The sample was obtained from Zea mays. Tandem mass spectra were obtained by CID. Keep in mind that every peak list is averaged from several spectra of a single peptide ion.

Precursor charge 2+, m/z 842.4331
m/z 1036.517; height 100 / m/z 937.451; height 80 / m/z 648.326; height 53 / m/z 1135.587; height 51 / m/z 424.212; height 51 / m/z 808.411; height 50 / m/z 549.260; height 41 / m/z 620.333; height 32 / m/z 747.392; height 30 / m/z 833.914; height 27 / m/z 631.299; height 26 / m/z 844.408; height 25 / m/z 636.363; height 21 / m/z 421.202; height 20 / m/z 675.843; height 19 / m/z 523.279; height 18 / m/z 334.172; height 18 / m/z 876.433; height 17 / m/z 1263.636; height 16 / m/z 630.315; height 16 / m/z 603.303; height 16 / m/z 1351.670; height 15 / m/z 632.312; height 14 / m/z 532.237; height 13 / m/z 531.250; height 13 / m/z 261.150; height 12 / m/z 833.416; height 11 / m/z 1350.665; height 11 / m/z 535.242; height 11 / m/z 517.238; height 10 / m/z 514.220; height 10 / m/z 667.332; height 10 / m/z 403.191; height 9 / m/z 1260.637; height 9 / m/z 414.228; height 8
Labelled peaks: y2 +NK (261.150); y3 +Y (424.212); y4 +V (523.279); y5 +L (636.363); y7 +GD (808.411); y8 +E (937.451); y9 +V (1036.517); y10 +V (1135.587); y11 +Q (1263.636); y12 +S (1350.665); y12++ (675.843); b3 +YGI (334.172); b4 +S (421.202); b5 +Q (549.260); b6 +V (648.326); b7 +V (747.392); b8 +E (876.433); b12 (1260.637); y12-NH3++ (667.332); b4-H2O (403.191); b5-H2O (531.250); b5-NH3 (532.237); b6-H2O (630.315); b6-NH3 (631.299); a6 (620.333); p-H2O++ (833.416); p-NH3++ (833.914); internal SQVV (414.228); b6-NH3 13C (632.312); y12 13C (1351.670)
Suggested sequence: YGISQVVEGDLVYNK, confident
Modifications: none
Chemical formula: C76H118N18O25
Calculated mass: 1682.8516 Da
Share of listed intensity explained: 92%
Bond coverage: 10 of 14
Order not fixed by the main ion series: Y1-I3, G9-D10, N14-K15